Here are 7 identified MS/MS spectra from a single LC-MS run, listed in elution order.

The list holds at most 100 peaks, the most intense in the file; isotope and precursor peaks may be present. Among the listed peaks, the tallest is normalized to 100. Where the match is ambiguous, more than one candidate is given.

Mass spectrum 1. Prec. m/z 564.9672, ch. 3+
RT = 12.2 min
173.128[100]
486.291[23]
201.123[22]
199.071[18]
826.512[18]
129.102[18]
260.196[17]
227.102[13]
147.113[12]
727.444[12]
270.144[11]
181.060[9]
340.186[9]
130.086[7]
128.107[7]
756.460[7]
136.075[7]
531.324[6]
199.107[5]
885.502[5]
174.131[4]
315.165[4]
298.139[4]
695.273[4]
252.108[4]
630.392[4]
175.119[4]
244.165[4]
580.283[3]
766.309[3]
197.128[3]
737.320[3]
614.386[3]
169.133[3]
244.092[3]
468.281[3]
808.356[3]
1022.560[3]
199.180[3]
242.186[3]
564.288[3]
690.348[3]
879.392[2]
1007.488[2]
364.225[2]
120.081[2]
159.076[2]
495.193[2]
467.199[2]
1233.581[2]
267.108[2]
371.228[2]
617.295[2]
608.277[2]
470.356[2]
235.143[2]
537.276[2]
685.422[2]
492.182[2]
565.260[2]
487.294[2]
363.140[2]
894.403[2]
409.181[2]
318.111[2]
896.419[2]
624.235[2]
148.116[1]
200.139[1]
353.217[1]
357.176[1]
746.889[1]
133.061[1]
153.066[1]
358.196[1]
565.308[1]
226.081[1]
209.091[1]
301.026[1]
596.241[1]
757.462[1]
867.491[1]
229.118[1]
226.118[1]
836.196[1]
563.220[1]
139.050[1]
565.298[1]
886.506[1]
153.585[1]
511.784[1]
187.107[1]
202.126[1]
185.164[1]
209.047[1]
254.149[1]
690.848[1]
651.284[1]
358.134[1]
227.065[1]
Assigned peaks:
147.113 y1 +K
260.196 y2 +I
486.291 y4 +PE
614.386 y5 +K
685.422 y6 +A
756.460 y7 +A
885.502 y8 +E
1022.560 y9 +H
511.784 y9(2+)
690.348 y12(2+) +DQN
746.889 y13(2+) +I
201.123 b2 +SL
129.102 y1-H2O
130.086 y1-NH3
242.186 y2-H2O
371.228 y3-H2O
468.281 y4-H2O
867.491 y8-H2O
173.128 a2
199.107 internal-PE-CO
200.139 internal-AK
209.091 internal-PE-H2O
227.102 internal-PE
229.118 internal-ID
244.092 internal-DQ
252.108 internal-NH
267.108 internal-HE
340.186 internal-PEI
357.176 internal-IDQ
358.134 internal-DQN
409.181 internal-HEAA
495.193 internal-DQNH
148.116 y1 13C
174.131 a2 13C
202.126 b2 13C
487.294 y4 13C
690.848 y12(2+) 13C
757.462 y7 13C
886.506 y8 13C
Rank 1: SLIDQNHEAAKPEIK
Estimated probability: 0.99
Calculated mass: 1691.8842 Da; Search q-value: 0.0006; Organism: Kuenenia stuttgartiensis

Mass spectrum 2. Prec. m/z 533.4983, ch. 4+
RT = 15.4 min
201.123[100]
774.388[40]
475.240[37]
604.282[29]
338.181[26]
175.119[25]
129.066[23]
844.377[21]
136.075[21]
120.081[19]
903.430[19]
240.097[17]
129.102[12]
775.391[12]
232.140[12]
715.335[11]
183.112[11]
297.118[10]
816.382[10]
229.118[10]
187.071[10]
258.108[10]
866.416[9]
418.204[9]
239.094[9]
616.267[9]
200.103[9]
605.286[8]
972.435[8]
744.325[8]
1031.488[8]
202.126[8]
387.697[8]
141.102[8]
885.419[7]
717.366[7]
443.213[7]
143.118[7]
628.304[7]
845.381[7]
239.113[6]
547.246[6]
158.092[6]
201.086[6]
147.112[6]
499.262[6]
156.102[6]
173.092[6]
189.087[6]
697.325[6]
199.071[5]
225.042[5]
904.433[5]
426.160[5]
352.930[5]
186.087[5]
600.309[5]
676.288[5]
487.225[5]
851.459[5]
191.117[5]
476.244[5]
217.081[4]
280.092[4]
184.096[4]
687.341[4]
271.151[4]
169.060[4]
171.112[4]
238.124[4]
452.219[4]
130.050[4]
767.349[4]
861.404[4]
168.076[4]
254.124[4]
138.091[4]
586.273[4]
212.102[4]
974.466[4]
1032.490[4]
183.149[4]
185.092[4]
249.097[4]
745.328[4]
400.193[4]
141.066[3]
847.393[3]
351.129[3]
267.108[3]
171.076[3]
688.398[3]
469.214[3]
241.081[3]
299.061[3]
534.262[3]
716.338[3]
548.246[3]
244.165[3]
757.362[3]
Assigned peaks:
175.119 y1 +R
338.181 y2 +Y
475.240 y3 +H
238.124 y3(2+)
604.282 y4 +E
717.366 y5 +L
774.388 y6 +G
387.697 y6(2+)
903.430 y7 +E
452.219 y7(2+)
974.466 y8 +A
1031.488 y9 +G
229.118 b2 +DL
499.262 b4 +NR
628.304 b5 +E
715.335 b6 +S
844.377 b7 +E
972.435 b8 +Q
158.092 y1-NH3
586.273 y4-H2O
757.362 y6-NH3
885.419 y7-H2O
443.213 y7-H2O(2+)
697.325 b6-H2O
201.123 a2
600.309 a5
687.341 a6
816.382 a7
129.066 internal-GA
143.118 internal-GL-CO
169.060 internal-EG-H2O
171.112 internal-GL
173.092 internal-AE-CO
186.087 internal-QG
187.071 internal-EG
189.087 internal-ES-CO
199.071 internal-ES-H2O
201.086 internal-AE
217.081 internal-ES
239.113 internal-EH-CO
240.097 internal-EQ-H2O
249.097 internal-EH-H2O
258.108 internal-EQ
267.108 internal-EH
271.151 internal-NR
400.193 internal-NRE
487.225 internal-NRES
136.075 imm(Y)
202.126 a2 13C
476.244 y3 13C
605.286 y4 13C
716.338 b6 13C
775.391 y6 13C
845.381 b7 13C
904.433 y7 13C
1032.490 y9 13C
Rank 1: DLNRESEQQGAEGLEHYR
Estimated probability: 0.99
Calculated mass: 2129.9726 Da; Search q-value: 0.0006; Organism: Kuenenia stuttgartiensis

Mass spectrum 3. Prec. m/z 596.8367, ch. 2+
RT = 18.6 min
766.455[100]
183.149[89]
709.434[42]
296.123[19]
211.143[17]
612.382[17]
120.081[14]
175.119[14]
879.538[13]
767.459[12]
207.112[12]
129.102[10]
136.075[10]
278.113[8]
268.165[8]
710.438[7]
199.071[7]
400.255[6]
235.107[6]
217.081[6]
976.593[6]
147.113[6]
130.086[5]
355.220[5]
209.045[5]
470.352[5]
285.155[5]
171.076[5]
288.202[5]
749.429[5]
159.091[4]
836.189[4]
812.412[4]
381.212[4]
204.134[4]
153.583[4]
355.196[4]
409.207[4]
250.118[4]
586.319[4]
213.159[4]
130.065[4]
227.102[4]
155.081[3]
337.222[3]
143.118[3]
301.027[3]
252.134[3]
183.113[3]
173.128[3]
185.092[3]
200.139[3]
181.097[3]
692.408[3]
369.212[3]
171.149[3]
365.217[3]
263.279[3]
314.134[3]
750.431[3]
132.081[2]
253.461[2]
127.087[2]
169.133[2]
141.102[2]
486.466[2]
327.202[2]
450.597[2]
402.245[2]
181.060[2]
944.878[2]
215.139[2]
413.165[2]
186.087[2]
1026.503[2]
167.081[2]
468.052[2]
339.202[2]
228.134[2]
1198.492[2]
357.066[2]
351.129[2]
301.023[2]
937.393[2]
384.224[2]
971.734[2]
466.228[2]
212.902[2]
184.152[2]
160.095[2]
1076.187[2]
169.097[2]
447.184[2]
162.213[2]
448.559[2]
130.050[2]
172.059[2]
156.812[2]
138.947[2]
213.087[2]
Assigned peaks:
175.119 y1 +R
288.202 y2 +I
402.245 y3 +N
612.382 y5 +PI
709.434 y6 +P
355.220 y6(2+)
766.455 y7 +G
879.538 y8 +I
976.593 y9 +P
217.081 b2 +ES
314.134 b3 +P
692.408 y6-NH3
749.429 y7-NH3
199.071 b2-H2O
296.123 b3-H2O
409.207 b4-H2O
466.228 b5-H2O
252.134 internal-GPP
268.165 internal-PIG
355.196 internal-SPIG
365.217 internal-PIGP
710.438 y6 13C
750.431 y7-NH3 13C
767.459 y7 13C
Rank 1: ESPIGPPINIR
Estimated probability: 0.99
Calculated mass: 1191.6612 Da; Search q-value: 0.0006; Organism: Kuenenia stuttgartiensis

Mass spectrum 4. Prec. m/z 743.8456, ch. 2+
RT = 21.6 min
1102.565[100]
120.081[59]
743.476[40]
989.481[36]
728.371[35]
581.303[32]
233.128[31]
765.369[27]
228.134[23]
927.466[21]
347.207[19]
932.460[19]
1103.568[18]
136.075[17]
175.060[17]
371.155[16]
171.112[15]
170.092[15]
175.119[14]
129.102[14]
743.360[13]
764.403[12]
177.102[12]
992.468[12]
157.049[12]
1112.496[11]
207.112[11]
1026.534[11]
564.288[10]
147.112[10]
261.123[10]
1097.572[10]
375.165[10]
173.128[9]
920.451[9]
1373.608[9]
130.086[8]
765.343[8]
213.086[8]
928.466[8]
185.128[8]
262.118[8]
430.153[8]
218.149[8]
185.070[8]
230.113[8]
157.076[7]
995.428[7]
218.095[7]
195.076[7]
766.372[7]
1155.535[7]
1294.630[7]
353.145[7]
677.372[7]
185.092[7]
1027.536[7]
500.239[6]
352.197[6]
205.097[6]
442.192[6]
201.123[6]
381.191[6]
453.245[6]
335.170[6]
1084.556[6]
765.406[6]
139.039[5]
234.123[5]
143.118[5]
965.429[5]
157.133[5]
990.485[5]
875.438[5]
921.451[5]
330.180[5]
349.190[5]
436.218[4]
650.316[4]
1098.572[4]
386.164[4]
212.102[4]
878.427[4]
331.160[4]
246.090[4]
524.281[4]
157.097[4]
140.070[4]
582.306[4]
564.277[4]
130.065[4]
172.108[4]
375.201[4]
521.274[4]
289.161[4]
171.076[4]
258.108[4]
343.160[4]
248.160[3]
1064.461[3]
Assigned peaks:
147.112 y1 +K
218.149 y2 +A
349.190 y3 +M
521.274 y5 +AT
650.316 y6 +E
765.343 y7 +D
878.427 y8 +L
992.468 y9 +N
1155.535 y10 +Y
129.102 y1-H2O
130.086 y1-NH3
201.123 y2-NH3
207.112 a2
120.081 imm(F)
136.075 imm(Y)
Rank 1: FSPYNLDEATMAK
Estimated probability: 0.99
Calculated mass: 1485.6810 Da; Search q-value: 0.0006; Organism: Kuenenia stuttgartiensis

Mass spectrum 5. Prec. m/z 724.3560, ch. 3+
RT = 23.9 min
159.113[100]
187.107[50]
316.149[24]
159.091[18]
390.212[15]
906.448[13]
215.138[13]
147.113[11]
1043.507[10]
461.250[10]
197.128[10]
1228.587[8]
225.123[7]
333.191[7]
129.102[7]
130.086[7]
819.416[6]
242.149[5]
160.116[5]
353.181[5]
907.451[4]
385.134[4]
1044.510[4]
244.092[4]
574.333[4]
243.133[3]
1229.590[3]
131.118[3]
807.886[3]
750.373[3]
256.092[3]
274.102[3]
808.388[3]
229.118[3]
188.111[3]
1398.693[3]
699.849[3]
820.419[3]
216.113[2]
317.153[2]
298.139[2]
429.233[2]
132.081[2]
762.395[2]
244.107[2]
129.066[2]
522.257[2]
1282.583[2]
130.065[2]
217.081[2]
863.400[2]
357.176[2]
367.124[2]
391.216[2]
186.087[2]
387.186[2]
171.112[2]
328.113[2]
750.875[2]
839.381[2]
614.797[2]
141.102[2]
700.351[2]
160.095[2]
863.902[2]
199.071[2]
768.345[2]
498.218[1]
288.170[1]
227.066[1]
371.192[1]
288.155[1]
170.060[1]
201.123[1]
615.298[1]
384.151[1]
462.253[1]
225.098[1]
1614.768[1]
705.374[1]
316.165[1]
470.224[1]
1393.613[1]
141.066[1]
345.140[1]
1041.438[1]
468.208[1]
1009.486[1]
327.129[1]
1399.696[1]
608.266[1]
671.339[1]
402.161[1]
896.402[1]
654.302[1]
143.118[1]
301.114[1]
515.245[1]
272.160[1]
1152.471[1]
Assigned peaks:
147.113 y1 +K
333.191 y2 +W
390.212 y3 +G
461.250 y4 +A
574.333 y5 +L
705.374 y6 +M
762.395 y7 +G
819.416 y8 +G
906.448 y9 +S
1043.507 y10 +H
522.257 y10(2+)
1228.587 y12 +GQ
614.797 y12(2+)
671.339 y13(2+) +L
1398.693 y14 +G
699.849 y14(2+)
750.373 y15(2+) +T
1614.768 y16 +D
807.886 y16(2+)
187.107 b2 +SV
316.149 b3 +E
429.233 b4 +L
129.102 y1-H2O
130.086 y1-NH3
316.165 y2-NH3
863.400 y17-NH3(2+)
298.139 b3-H2O
654.302 b6-H2O
159.113 a2
288.155 a3
129.066 internal-AG
143.118 internal-GL-CO
171.112 internal-GL
186.087 internal-GQ
199.071 internal-DT-H2O
201.123 internal-VE-CO
215.138 internal-EL-CO
216.113 internal-GW-CO
217.081 internal-DT
225.098 internal-HS
225.123 internal-EL-H2O
229.118 internal-VE
242.149 internal-LQ
243.133 internal-EL
244.092 internal-QD
244.107 internal-GW
256.092 internal-DTG-H2O
272.160 internal-TGL
274.102 internal-DTG
327.129 internal-QDT-H2O
345.140 internal-QDT
353.181 internal-ELQ-H2O
357.176 internal-LQD
371.192 internal-ELQ
387.186 internal-DTGL
402.161 internal-QDTG
159.091 imm(W)
160.095 imm(W) 13C
160.116 a2 13C
188.111 b2 13C
317.153 b3 13C
391.216 y3 13C
462.253 y4 13C
615.298 y12(2+) 13C
700.351 y14(2+) 13C
750.875 y15(2+) 13C
808.388 y16(2+) 13C
820.419 y8 13C
863.902 y17-NH3(2+) 13C
907.451 y9 13C
1044.510 y10 13C
1229.590 y12 13C
1399.696 y14 13C
Rank 1: SVELQDTGLGQHSGGMLAGWK
Estimated probability: 0.99
Calculated mass: 2170.0477 Da; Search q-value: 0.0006; Organism: Kuenenia stuttgartiensis

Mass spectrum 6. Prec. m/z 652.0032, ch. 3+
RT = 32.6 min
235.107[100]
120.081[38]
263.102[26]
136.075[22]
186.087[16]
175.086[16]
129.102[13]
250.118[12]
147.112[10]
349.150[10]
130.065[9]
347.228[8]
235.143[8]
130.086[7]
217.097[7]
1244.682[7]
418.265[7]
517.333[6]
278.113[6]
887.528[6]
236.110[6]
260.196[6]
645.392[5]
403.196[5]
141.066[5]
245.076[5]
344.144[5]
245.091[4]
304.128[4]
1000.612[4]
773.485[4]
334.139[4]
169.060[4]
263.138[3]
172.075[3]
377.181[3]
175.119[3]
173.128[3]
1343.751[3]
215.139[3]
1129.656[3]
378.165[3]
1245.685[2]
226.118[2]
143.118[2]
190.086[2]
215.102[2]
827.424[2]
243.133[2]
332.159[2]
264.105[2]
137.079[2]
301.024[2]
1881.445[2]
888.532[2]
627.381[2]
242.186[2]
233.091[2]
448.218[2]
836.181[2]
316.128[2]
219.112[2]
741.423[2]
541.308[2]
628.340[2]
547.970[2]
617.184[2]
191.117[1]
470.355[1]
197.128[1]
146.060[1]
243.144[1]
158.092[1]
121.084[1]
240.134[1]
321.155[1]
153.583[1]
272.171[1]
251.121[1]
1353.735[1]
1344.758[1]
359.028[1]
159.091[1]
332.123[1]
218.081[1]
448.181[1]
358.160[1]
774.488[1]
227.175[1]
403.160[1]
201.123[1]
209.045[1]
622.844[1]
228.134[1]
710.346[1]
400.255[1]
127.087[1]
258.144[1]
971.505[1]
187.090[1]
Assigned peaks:
147.112 y1 +K
260.196 y2 +L
347.228 y3 +S
418.265 y4 +A
517.333 y5 +V
645.392 y6 +Q
773.485 y7 +K
887.528 y8 +N
1000.612 y9 +I
1129.656 y10 +E
1244.682 y11 +D
622.844 y11(2+)
1343.751 y12 +V
263.102 b2 +DF
334.139 b3 +A
448.181 b4 +N
129.102 y1-H2O
130.086 y1-NH3
242.186 y2-H2O
400.255 y4-H2O
201.123 y4-NH3(2+)
627.381 y6-H2O
245.091 b2-H2O
316.128 b3-H2O
235.107 a2
158.092 internal-AN-CO
186.087 internal-AN
191.117 internal-FA-CO
215.102 internal-VD
215.139 internal-EI-CO
219.112 internal-FA
228.134 internal-IN
235.143 internal-YV-CO
240.134 internal-VAS-H2O
243.133 internal-EI
243.144 internal-NK
245.076 internal-DE
250.118 internal-NY-CO
258.144 internal-VAS
263.138 internal-YV
278.113 internal-NY
344.144 internal-VDE
349.150 internal-ANY
358.160 internal-DEI
377.181 internal-NYV
378.165 internal-YVD
448.218 internal-ANYV
120.081 imm(F)
136.075 imm(Y)
121.084 imm(F) 13C
137.079 imm(Y) 13C
187.090 internal-AN 13C
236.110 a2 13C
251.121 internal-NY-CO 13C
264.105 b2 13C
774.488 y7 13C
888.532 y8 13C
1245.685 y11 13C
1344.758 y12 13C
Rank 1: DFANYVDEINKQVASLK
Estimated probability: 0.99
Calculated mass: 1952.9844 Da; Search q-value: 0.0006

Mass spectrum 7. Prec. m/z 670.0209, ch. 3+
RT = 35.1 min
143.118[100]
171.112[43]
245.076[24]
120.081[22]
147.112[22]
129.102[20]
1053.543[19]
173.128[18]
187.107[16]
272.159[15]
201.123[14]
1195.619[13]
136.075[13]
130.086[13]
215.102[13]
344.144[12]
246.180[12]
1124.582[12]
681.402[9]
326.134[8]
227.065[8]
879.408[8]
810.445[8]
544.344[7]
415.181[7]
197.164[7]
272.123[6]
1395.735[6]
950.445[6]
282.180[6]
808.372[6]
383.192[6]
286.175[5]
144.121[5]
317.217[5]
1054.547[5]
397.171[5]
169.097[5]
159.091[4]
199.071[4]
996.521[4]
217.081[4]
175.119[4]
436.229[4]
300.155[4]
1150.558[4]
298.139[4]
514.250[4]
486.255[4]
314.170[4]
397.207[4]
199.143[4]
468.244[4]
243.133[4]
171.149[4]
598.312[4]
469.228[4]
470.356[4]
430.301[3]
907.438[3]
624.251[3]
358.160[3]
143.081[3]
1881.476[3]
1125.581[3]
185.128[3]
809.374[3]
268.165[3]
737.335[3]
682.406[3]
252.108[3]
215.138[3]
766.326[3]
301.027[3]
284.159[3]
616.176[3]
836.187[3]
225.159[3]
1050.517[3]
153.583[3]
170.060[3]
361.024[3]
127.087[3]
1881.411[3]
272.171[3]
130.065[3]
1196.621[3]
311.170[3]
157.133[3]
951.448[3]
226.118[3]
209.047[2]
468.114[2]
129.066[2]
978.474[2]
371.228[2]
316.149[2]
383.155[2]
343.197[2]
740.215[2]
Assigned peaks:
147.112 y1 +K
246.180 y2 +V
317.217 y3 +A
430.301 y4 +L
544.344 y5 +N
681.402 y6 +H
810.445 y7 +E
996.521 y8 +W
1053.543 y9 +G
1124.582 y10 +A
1195.619 y11 +A
598.312 y11(2+)
1395.735 y13 +SI
171.112 b2 +GL
300.155 b3 +E
415.181 b4 +D
514.250 b5 +V
129.102 y1-H2O
130.086 y1-NH3
397.171 b4-H2O
143.118 a2
272.159 a3
486.255 a5
129.066 internal-AG
143.081 internal-AA
157.133 internal-IA-CO
169.097 internal-VS-H2O
171.149 internal-VV-CO
173.128 internal-SI-CO
185.128 internal-IA
187.107 internal-VS
199.143 internal-VV
201.123 internal-SI
215.102 internal-DV
215.138 internal-LE-CO
217.081 internal-ED-CO
227.065 internal-ED-H2O
243.133 internal-LE
245.076 internal-ED
252.108 internal-HN
268.165 internal-VVS-H2O
286.175 internal-VVS
314.170 internal-DVV
326.134 internal-EDV-H2O
343.197 internal-SIAA
344.144 internal-EDV
358.160 internal-LED
371.228 internal-VSIA
436.229 internal-HNLA
159.091 imm(W)
144.121 a2 13C
682.406 y6 13C
1054.547 y9 13C
1125.581 y10 13C
1196.621 y11 13C
Rank 1: GLEDVVSIAAGWEHNLAVK
Estimated probability: 0.99
Calculated mass: 2007.0425 Da; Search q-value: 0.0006

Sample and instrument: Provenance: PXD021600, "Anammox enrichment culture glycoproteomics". The study covers Candidatus Kuenenia stuttgartensis and Candidatus Brocadia sapporoensis. Conditions of this sample: material: enrichment culture biomass. The protein sample was treated with trypsin for digestion. Acquired on Q Exactive with HCD.